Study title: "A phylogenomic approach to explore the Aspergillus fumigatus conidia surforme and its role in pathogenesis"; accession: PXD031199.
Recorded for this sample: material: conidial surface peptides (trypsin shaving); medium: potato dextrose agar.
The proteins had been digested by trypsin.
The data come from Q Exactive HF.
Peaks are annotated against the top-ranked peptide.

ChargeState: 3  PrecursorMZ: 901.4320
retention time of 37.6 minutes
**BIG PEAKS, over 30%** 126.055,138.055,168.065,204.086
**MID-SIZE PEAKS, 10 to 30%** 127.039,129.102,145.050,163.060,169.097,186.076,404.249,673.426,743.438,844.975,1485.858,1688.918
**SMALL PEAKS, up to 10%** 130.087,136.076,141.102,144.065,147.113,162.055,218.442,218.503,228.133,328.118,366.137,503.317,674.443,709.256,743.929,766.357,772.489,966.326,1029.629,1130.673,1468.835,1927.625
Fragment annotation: 147.113 y1+, 404.249 y4+, 503.317 y5+, 673.426 y7+, 772.489 y8+, 1029.629 y10+, 1130.673 y11+, 228.133 b2+, 129.102 y1-H2O+, 130.087 y1-NH3+, 138.055 HexNAc fragment, 144.065 HexNAc fragment, 168.065 HexNAc-2H2O, 186.076 HexNAc-H2O, 204.086 HexNAc, 366.137 HexHexNAc, 743.438 Y0++, 844.975 Y1++, 1485.858 Y0+
What it could be:
#1 LN(+1216.42)QTEKVGLVTGVK, probability 0.90
PTMs: an N-glycan of composition HexNAc2Hex5 on N2; Calculated mass: 2701.2791 Da; Precursor error: -1.8 ppm; Matched intensity: 67%; Bonds covered: 8 of 13; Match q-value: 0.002; Neutral mass: 2701.274 Da; Order taken from the database: L1-N2, E5-K6, G8-L9, T11-V13